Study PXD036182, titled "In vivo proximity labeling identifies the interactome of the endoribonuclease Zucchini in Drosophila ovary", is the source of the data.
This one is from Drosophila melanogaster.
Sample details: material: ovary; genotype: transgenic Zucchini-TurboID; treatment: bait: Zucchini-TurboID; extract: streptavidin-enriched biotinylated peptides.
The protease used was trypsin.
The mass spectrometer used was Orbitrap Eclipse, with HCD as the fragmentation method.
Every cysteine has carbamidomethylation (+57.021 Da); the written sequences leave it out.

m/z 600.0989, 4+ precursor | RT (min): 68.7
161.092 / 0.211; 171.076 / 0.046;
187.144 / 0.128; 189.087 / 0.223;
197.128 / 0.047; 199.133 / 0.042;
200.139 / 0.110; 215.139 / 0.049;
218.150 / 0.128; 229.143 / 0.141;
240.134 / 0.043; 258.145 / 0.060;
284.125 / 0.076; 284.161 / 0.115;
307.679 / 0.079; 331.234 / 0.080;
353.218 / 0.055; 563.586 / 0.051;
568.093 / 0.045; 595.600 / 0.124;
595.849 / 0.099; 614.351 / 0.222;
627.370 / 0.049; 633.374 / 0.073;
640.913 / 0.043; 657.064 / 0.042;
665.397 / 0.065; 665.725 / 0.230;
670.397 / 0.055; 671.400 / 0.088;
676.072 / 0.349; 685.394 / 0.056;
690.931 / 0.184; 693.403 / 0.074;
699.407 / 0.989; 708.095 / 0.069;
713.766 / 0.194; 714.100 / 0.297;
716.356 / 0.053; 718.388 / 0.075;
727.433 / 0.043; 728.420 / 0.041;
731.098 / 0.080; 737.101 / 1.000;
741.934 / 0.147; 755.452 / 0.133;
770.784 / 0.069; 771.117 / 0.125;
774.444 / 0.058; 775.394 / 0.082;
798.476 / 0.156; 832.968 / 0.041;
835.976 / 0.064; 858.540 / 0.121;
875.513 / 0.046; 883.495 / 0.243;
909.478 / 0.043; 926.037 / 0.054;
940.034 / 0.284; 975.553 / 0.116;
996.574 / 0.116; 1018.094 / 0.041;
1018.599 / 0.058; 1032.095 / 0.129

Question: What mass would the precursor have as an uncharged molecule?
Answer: The expression (m/z − 1.00728) × 4 evaluates to 2396.366 Da.

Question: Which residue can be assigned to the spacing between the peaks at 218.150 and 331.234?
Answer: The spacing of 113.084 matches leucine or isoleucine (L/I), whose residue mass is 113.084.

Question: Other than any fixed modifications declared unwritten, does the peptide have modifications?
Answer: Yes, report deamidation on Q9.

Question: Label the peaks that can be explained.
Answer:
m/z 161.092: a2
m/z 171.076: b2-H2O
m/z 187.144: TI-CO internal
m/z 189.087: b2
m/z 197.128: TI-H2O internal
m/z 200.139: y2-H2O
m/z 215.139: TI internal
m/z 218.150: y2
m/z 284.125: PGE internal
m/z 284.161: b3-H2O
m/z 307.679: y6++
m/z 331.234: y3
m/z 595.600: parent-H2O++++
m/z 595.849: parent-H2O++++ isotope
m/z 614.351: y6
m/z 665.725: y18+++
m/z 690.931: y13++
m/z 699.407: y19+++
m/z 727.433: y7
m/z 737.101: y20+++
m/z 755.452: y14++
m/z 770.784: y21+++
m/z 771.117: y21+++ isotope
m/z 775.394: b7
m/z 835.976: b15++

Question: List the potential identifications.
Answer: STITSREIQ[+0.9840]TAVRLLLPGELAK - firm, 98%

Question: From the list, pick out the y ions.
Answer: y2, y3, y6, y7, y13, y14, y18, y19, y20 and y21.

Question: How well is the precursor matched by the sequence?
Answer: The calculated m/z equals 600.0982; accordingly, the error equals +1.1 ppm.